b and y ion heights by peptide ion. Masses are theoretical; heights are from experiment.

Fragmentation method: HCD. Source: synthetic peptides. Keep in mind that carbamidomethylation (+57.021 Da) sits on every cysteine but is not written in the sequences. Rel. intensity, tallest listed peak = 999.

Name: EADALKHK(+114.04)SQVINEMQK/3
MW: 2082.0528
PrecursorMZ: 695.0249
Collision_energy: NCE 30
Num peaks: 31
147.113 679 y1
201.087 190 b2
275.171 210 y2
316.114 180 b3
387.151 180 b4
406.212 320 y3
495.258 190 y8²⁺
504.267 100 b8²⁺
535.254 120 y4
538.774 170 y9²⁺
547.783 160 b9²⁺
611.812 190 b10²⁺
628.330 240 b6
649.297 579 y5
659.843 170 y10²⁺
661.347 300 b11²⁺
717.889 220 b12²⁺
728.372 500 y11²⁺
762.381 999 y6
774.910 170 b13²⁺
792.420 679 y12²⁺
839.431 420 b14²⁺
848.962 529 y13²⁺
861.450 959 y7
884.480 320 y14²⁺
904.952 220 b15²⁺
941.994 829 y15²⁺
968.981 400 b16²⁺
977.512 210 y16²⁺
989.508 220 y8
1076.541 410 y9

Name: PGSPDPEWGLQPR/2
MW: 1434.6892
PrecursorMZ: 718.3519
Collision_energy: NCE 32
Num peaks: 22
155.081 200 b2
175.119 30 y1
242.114 330 b3
272.172 110 y2
339.166 10 b4
400.230 40 y3
454.193 350 b5
491.759 270 y8²⁺
513.314 20 y4
549.272 20 y9²⁺
570.336 170 y5
597.799 110 y10²⁺
641.315 50 y11²⁺
680.289 20 b7
756.415 200 y6
885.458 50 y7
982.510 999 y8
1097.537 70 y9
1164.532 10 b11
1194.590 210 y10
1281.622 30 y11
1338.644 70 y12

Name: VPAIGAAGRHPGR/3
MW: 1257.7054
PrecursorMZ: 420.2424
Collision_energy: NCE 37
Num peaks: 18
175.119 260 y1
197.128 80 b2
232.140 20 y2
233.630 10 y4²⁺
268.166 30 b3
311.680 10 y5²⁺
329.193 210 y3
340.191 20 y6²⁺
375.710 40 y7²⁺
411.228 60 y8²⁺
439.739 599 y9²⁺
466.252 160 y4
496.281 709 y10²⁺
531.799 999 y11²⁺
580.326 240 y12²⁺
679.375 10 y6
750.412 10 y7
878.470 40 y9

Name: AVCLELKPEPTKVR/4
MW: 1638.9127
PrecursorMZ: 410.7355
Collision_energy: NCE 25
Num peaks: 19
171.113 120 b2
175.119 10 y1
274.187 10 y2
300.695 130 y5²⁺
331.143 20 b3
356.557 20 y9³⁺
402.282 20 y3
413.743 120 y7²⁺
437.266 70 y11³⁺
477.790 70 y8²⁺
490.610 999 y12³⁺
503.330 20 y4
523.632 110 y13³⁺
534.332 80 y9²⁺
598.854 220 y10²⁺
600.383 80 y5
655.396 120 y11²⁺
735.411 30 y12²⁺
826.478 80 y7

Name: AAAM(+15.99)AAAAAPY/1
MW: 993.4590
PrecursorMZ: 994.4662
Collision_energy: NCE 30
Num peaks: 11
143.081 30 b2
214.119 100 b3
279.134 170 y2
350.171 30 y3
361.154 480 b4
432.191 589 b5
503.228 869 b6
574.265 999 b7
634.320 40 y7
645.302 979 b8
716.340 210 b9

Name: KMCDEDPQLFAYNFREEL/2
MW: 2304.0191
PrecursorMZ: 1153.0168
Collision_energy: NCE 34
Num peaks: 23
260.143 90 b2
420.173 150 b3
535.200 270 b4
546.288 100 y4
664.243 150 b5
693.357 120 y5
763.886 10 y12²⁺
779.270 999 b6
807.400 200 y6
876.323 20 b7
970.463 210 y7
1004.381 70 b8
1022.948 10 b16²⁺
1023.449 20 y16²⁺
1041.500 310 y8
1087.469 20 b17²⁺
1117.465 60 b9
1188.568 320 y9
1264.534 30 b10
1301.652 110 y10
1335.571 10 b11
1429.711 20 y11
1526.764 250 y12